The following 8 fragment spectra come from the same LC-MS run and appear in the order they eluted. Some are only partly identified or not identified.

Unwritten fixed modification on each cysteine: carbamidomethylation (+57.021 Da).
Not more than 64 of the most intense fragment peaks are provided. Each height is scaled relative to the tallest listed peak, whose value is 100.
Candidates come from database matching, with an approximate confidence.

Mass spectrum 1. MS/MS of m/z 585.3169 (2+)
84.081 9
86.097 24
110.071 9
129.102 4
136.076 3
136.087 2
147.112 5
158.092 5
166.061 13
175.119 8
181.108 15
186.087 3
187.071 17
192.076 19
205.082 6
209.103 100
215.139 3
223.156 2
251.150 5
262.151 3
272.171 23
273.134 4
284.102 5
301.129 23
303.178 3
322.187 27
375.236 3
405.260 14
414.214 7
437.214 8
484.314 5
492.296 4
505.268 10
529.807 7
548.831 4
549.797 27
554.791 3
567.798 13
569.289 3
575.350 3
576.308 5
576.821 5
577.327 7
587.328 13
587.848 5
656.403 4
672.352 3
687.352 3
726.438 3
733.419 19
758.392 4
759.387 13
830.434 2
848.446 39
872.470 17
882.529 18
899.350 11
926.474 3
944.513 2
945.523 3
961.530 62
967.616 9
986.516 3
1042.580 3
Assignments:
175.119	y1 +R
262.151	y2 +S
375.236	y3 +L
575.350	y5 +TV
733.419	y7 +GT
848.446	y8 +D
961.530	y9 +L
549.797	y10(2+) +H
209.103	b2 +AH
322.187	b3 +L
437.214	b4 +D
158.092	y1-17
830.434	y8-18
944.513	y9-17
181.108	a2
576.308	p-18(2+)
223.156	internal HL-28
251.150	internal HL
86.097	immonium L/I
110.071	immonium H
945.523	y9-17 isotope
Suggested sequence: AHLDGTTVLSR - 0.99
Error: -0.7 ppm | Cleavages seen: 8 of 10

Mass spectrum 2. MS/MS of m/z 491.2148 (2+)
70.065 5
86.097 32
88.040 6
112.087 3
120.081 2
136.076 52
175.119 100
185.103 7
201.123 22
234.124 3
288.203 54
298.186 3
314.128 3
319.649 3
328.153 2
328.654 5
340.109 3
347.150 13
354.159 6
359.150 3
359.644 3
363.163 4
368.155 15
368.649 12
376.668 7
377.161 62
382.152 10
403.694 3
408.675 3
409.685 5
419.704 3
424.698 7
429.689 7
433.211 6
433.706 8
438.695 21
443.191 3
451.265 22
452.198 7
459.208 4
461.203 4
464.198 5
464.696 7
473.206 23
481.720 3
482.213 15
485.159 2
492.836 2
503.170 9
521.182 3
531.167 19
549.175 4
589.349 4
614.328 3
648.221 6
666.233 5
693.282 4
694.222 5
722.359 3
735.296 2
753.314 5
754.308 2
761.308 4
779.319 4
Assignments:
175.119	y1 +R
288.203	y2 +L
451.265	y3 +Y
614.328	y4 +Y
753.314	y5 +D(al)
377.161	y5(2+)
433.706	y6(2+) +L
531.167	b4
694.222	b5 +Y
735.296	y5-18
368.155	y5-18(2+)
368.649	y5-17(2+)
424.698	y6-18(2+)
88.040	a1
201.123	a2
340.109	a3
503.170	a4
666.233	a5
482.213	p-18(2+)
86.097	immonium L/I
112.087	immonium R-17
136.076	immonium Y
Suggested sequence: DLDYYLR plus an aluminium ion in place of three protons (+23.958 Da), site not determined - 0.90

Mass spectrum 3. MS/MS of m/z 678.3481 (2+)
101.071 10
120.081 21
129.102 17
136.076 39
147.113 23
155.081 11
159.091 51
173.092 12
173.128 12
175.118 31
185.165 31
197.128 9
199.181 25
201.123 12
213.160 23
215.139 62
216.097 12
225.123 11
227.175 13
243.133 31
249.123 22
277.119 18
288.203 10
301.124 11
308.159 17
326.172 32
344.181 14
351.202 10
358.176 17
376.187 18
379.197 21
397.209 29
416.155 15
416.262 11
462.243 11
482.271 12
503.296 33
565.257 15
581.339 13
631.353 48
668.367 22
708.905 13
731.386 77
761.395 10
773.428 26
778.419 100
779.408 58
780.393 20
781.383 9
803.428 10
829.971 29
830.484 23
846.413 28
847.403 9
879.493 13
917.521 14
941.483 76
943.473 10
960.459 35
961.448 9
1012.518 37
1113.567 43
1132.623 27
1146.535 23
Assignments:
175.118	y1 +R
288.203	y2 +L
416.262	y4 +GA
503.296	y5 +S
631.353	y6 +Q
778.419	y7 +F
941.483	y8 +Y
1012.518	y9 +A
1113.567	y10 +T
243.133	b2 +EL
344.181	b3 +T
761.395	y7-17
462.243	y8-18(2+)
225.123	b2-18
326.172	b3-18
397.209	b4-18
215.139	a2
155.081	internal TA-18
173.092	internal TA
216.097	internal QS
101.071	immonium Q
120.081	immonium F
136.076	immonium Y
Suggested sequence: ELTAYFQSGALR - 0.99
Error: -4.8 ppm | Cleavages seen: 9 of 11

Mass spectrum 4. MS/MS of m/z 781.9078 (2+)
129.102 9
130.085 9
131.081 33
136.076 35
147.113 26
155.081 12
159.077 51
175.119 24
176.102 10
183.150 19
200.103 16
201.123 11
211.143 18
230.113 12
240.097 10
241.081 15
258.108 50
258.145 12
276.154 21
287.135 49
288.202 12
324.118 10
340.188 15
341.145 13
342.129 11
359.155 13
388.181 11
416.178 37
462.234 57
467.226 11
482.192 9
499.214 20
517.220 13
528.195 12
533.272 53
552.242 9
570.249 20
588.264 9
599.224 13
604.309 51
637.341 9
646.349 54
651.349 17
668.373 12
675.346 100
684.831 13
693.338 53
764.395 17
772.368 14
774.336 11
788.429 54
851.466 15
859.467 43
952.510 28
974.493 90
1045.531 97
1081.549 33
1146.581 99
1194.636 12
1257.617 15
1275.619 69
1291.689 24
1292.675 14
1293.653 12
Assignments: no assignments
Suggested sequence: no confident match

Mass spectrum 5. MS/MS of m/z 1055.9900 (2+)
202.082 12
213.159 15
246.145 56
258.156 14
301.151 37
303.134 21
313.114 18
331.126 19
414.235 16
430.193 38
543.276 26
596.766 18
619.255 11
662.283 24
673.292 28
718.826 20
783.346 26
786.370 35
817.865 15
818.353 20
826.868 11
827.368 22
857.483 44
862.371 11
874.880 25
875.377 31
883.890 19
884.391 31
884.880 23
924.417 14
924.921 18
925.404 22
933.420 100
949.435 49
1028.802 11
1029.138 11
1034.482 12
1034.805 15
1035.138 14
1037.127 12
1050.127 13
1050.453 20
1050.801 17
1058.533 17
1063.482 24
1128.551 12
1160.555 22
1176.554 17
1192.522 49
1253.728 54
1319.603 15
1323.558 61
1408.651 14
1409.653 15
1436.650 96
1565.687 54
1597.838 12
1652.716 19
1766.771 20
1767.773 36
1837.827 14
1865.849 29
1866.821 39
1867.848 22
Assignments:
246.145	y2 +IN
258.156	b2 +TR
673.292	b6
786.370	b7 +L
949.435	b8 +Y
1063.482	b9 +N
1192.522	b10 +E
596.766	b10(2+)
1323.558	b11 +M
662.283	b11(2+)
1436.650	b12 +I
718.826	b12(2+)
1565.687	b13 +E
783.346	b13(2+)
1652.716	b14 +S
826.868	b14(2+)
1766.771	b15 +N
883.890	b15(2+)
1865.849	b16 +V
933.420	b16(2+)
817.865	b14-18(2+)
818.353	b14-17(2+)
874.880	b15-18(2+)
875.377	b15-17(2+)
924.417	b16-18(2+)
924.921	b16-17(2+)
1408.651	a12
1837.827	a16
202.082	internal SN
213.159	internal VI
301.151	internal SNV
313.114	internal ESN-18
331.126	internal ESN
414.235	internal SNVI
430.193	internal ESNV
827.368	b14(2+) isotope
884.391	b15(2+) isotope
1409.653	a12 isotope
1767.773	b15 isotope
Suggested sequence: TREGNDLYNEMIESNVIN - 0.99
Error: +0.8 ppm | Cleavages seen: 12 of 17

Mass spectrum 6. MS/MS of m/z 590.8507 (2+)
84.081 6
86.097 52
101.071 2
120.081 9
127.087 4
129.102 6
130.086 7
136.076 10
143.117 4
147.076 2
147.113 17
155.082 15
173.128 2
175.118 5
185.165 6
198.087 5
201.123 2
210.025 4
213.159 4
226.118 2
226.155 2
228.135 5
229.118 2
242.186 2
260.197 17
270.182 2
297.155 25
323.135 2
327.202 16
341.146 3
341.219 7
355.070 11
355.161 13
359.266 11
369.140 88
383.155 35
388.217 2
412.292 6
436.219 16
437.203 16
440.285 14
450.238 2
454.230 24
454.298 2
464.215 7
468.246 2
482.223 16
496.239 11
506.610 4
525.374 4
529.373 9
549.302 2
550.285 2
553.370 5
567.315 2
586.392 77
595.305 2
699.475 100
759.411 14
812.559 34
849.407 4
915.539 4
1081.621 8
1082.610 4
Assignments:
147.113	y1 +K
260.197	y2 +I
359.266	y3 +V
529.373	y5 +GI
586.392	y6 +G
699.475	y7 +L
812.559	y8 +I
1081.621	y11 +D(-h2o)GD
369.140	b4
482.223	b5 +I
595.305	b6 +L
129.102	y1-18
130.086	y1-17
242.186	y2-18
464.215	b5-18
226.118	a3
341.146	a4
454.230	a5
567.315	a6
185.165	internal IV-28
201.123	internal DI-28
213.159	internal IV
228.135	internal LGG
229.118	internal DI
270.182	internal GIV
327.202	internal GGIV
341.219	internal ILGG
383.155	internal D(-h2o)GDI
84.081	immonium K-17
86.097	immonium L/I
Suggested sequence: VD(-h2o)GDILGGIVIK - 0.45; alternatively VDGD(-h2o)ILGGIVIK - 0.40
The site of the modification is ambiguous.

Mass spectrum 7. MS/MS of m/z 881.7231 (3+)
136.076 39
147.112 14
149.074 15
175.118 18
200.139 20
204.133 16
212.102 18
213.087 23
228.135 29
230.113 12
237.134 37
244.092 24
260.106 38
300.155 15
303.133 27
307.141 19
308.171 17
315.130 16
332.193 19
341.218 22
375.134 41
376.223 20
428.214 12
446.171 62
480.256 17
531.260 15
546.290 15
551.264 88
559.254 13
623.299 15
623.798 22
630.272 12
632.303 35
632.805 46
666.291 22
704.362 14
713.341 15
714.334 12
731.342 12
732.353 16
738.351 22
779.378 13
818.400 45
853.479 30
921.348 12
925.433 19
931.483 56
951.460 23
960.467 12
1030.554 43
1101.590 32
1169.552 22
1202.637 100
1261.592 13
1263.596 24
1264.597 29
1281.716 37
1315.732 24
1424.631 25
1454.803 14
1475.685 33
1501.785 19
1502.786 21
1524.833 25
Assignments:
147.112	y1 +K
307.141	y2 +C
551.264	y4 +PF
666.291	y5 +D
779.378	y6 +I
951.460	y8 +AT
1263.596	y11 +PNT
632.303	y11(2+)
1475.685	y13 +PD
738.351	y13(2+)
428.214	b4
630.272	b6 +SD
921.348	b8 +MC
623.299	y11-18(2+)
623.798	y11-17(2+)
632.805	y11(2+) isotope
1264.597	y11 isotope
Suggested sequence: AINESDMCM(ox)VPDPNTATIDPFCK picked at isotope +1 - 0.80; alternatively AINESDM(ox)CMVPDPNTATIDPFCK picked at isotope +1 - 0.10
The site of the modification is ambiguous.

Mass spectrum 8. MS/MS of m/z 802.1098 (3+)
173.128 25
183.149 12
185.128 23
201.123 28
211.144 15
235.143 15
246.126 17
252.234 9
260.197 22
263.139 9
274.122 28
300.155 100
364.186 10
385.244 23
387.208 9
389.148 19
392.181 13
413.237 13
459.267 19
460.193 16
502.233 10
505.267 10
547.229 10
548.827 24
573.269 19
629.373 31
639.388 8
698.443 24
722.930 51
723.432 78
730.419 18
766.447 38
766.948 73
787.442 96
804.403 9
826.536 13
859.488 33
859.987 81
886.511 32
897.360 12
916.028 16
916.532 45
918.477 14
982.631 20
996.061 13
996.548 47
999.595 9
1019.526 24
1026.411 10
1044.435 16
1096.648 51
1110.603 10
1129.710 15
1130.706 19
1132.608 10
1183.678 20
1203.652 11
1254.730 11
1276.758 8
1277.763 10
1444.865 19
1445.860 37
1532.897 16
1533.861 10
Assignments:
260.197	y2 +IK
698.443	y6
826.536	y7 +K
982.631	y9 +GV
1129.710	y10 +F
1276.758	y11 +F
1444.865	y13 +PA
722.930	y13(2+)
766.447	y14(2+) +S
859.488	y15(2+) +W
916.028	y16(2+) +L
185.128	b2 +LA
300.155	b3 +D
413.237	b4 +L
573.269	b5 +C
385.244	a4
387.208	internal LCL
389.148	internal DLC
502.233	internal DLCL
547.229	internal CLWS
723.432	y13(2+) isotope
766.948	y14(2+) isotope
859.987	y15(2+) isotope
916.532	y16(2+) isotope
1130.706	y10 isotope
1277.763	y11 isotope
1445.860	y13 isotope
Suggested sequence: LADLCLWSPAFFGVKPELVIK picked at isotope +1 - 0.99
Cleavages seen: 13 of 20

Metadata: The sample under study is from Synechocystis sp. PCC 6803 substr. GT-S. The sample: treatment: BS3 chemical cross-linking. The digestion used trypsin. Spectra from Q Exactive HF.